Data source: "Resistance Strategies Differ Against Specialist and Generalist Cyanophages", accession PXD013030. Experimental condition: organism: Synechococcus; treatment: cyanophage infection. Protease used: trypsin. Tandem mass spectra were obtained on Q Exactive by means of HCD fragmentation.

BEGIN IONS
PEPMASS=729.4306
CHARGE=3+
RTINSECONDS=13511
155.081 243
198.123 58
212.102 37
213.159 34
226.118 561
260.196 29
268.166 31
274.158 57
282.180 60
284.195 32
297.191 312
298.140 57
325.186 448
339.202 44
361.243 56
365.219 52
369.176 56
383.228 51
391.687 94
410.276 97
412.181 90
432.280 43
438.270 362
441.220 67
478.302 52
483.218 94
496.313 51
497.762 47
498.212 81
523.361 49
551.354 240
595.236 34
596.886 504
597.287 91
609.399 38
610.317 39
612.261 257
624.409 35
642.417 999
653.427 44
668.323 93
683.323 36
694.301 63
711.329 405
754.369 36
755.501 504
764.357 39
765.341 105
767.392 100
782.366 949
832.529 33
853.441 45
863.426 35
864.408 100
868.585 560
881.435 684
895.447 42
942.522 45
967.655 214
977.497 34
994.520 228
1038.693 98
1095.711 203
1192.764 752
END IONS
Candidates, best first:
* NPAEAEVAVIPGAVLIPLATIK: firm, 99%
Modifications: none
Precursor error: -1.0 ppm
Explained intensity: 87%
Bonds covered: 17 of 21
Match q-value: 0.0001
Measured neutral mass: 2185.270 Da
Stretches of unproven order: N1-P2, A3-E4, P17-L18, I21-K22
Ions assigned: y6 = 642.417, b8 = 782.366, y12 = 1192.764, b9 = 881.435, internal PGA = 226.118, y8 = 868.585, y7 = 755.501, y12^2 = 596.886, internal PGAV = 325.186, b7 = 711.329, internal PGAVL = 438.270, b6 = 612.261, internal PG = 155.081, internal PGAVLI = 551.354, b10 = 994.520, y9 = 967.655, y11 = 1095.711, b8-17 = 765.341, b9-17 = 864.408, y10 = 1038.693, b5 = 483.218, internal PAEAEV = 597.287, b4 = 412.181, b7-17 = 694.301, internal PLA = 282.180, internal PAE = 298.140, internal PAEA = 369.176, y3 = 361.243, internal PLATI = 496.313, internal PLAT = 383.228, a9 = 853.441, y13^2 = 653.427, internal IPGA = 339.202, y4 = 432.280, b8-18 = 764.357, b2 = 212.102, a8 = 754.369, y6-18 = 624.409, b9-18 = 863.426, internal VI = 213.159, b10-17 = 977.497, b6-17 = 595.236, internal AVI = 284.195, internal IPG = 268.166, y2 = 260.196